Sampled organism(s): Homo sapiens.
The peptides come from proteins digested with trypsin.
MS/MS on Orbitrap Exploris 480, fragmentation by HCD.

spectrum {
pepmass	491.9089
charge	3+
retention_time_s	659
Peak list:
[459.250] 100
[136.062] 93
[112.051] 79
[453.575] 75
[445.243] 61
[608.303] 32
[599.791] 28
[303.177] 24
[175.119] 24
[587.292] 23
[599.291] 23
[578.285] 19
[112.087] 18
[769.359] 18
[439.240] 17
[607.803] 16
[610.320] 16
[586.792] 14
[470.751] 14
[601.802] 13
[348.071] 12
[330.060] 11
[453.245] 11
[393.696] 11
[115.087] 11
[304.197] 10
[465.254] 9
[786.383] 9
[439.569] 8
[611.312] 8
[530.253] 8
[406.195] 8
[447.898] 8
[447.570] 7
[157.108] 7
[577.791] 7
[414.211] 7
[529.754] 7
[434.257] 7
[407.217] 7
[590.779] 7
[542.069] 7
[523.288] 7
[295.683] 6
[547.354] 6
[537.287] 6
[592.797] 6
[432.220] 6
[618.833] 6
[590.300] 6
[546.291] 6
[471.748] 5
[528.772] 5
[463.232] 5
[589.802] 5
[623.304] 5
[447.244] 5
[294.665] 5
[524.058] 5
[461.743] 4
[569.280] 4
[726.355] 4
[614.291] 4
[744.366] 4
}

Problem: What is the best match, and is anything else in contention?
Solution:
  [+304.2071]-ERS[+79.9663]EREQR (99%)

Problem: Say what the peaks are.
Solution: prec-H3PO4(3+) at 459.250; y2 at 303.177; y1 at 175.119; immonium R-NH3 at 112.087; y6-H3PO4(2+) at 393.696; y6-H3PO4 at 786.383; y1-H2O at 157.108; y3-H2O at 414.211; b1 at 434.257; b2(2+) at 295.683; b6-H3PO4(2+) at 537.287; y3 at 432.220; y7-H3PO4(2+) at 471.748; y4(2+) at 294.665